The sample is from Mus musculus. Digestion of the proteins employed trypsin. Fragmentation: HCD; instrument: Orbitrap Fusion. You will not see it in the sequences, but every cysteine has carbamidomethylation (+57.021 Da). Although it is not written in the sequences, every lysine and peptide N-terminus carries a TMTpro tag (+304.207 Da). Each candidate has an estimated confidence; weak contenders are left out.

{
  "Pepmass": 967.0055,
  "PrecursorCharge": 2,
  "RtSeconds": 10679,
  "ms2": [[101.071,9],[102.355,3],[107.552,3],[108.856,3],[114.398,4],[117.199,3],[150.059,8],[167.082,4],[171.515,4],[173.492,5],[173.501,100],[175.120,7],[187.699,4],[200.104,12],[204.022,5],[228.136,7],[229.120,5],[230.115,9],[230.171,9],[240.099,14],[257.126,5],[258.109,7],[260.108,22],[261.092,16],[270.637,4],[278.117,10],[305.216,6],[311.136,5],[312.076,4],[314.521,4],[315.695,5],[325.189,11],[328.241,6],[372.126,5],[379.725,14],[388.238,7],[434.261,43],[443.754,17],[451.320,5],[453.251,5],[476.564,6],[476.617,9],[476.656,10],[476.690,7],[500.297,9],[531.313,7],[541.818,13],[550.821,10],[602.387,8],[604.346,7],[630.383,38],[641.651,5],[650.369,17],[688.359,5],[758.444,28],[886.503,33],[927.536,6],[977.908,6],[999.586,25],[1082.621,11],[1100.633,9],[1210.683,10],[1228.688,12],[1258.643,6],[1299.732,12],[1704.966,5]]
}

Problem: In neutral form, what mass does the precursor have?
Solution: It is 1931.996 Da, since (m/z − 1.00728) × 2 gives that value.

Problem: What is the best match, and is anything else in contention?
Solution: EPVQQLTQAQVEQM - 0.99

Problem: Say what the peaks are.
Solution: imm(Q) 101.071, y1 150.059, y2-H2O 260.108, y2-NH3 261.092, y2 278.117, intact tag 305.216, int PVQ 325.189, b1 434.261, int PVQQ 453.251, b2 531.313, a3 602.387, b3 630.383, b4 758.444, b5 886.503, b6 999.586, b7-H2O 1082.621, b7 1100.633, b8-H2O 1210.683, b8 1228.688, b9 1299.732

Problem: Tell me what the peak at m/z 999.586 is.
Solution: For m/z 999.586, the assignment is b6: the first 6 residues (EPVQQL), charge 1+.

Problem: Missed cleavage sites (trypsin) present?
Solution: Missed cleavages: none.

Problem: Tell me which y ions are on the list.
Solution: y1 and y2.